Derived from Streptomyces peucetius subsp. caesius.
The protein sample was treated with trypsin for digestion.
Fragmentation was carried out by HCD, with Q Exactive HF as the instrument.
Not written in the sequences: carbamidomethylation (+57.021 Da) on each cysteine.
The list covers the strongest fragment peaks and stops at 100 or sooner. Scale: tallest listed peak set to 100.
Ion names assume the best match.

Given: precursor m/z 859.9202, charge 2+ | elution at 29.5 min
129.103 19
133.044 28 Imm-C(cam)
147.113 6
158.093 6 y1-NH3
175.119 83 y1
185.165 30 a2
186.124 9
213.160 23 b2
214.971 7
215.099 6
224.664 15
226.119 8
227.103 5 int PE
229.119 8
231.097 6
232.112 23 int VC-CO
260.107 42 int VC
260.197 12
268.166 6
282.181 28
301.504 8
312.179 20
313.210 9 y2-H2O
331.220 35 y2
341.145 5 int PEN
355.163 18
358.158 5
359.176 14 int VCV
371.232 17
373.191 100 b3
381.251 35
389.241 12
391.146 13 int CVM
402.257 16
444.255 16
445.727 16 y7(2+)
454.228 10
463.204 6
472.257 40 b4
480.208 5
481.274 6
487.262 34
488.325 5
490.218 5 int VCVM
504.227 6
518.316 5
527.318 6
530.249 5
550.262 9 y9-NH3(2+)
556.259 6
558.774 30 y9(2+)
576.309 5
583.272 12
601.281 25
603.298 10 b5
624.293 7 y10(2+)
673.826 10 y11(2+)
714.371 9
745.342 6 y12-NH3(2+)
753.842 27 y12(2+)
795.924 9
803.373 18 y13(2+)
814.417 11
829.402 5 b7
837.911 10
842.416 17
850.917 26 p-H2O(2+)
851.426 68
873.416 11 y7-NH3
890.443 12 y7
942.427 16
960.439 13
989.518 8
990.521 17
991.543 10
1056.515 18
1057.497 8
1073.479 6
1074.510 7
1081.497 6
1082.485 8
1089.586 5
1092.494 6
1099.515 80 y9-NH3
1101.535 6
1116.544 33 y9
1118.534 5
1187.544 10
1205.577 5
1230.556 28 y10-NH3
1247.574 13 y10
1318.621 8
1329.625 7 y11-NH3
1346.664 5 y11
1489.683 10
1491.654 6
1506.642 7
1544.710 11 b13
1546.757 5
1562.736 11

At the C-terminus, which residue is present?
Arginine [R].

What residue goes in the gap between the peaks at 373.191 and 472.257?
Subtraction gives 99.066, which matches the residue mass of valine (V) (99.068).

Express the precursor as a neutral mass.
Neutral mass: 1717.826 Da; formula: (m/z − 1.00728) × 2.

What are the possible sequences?
IVCVMPENTSQERR (prob. 0.99)

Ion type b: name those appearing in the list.
b2, b3, b4, b5, b7 and b13.

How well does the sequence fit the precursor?
We calculate m/z 859.9193, so the error is +1.1 ppm.

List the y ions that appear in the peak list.
y1, y2, y7, y9, y10, y11, y12 and y13.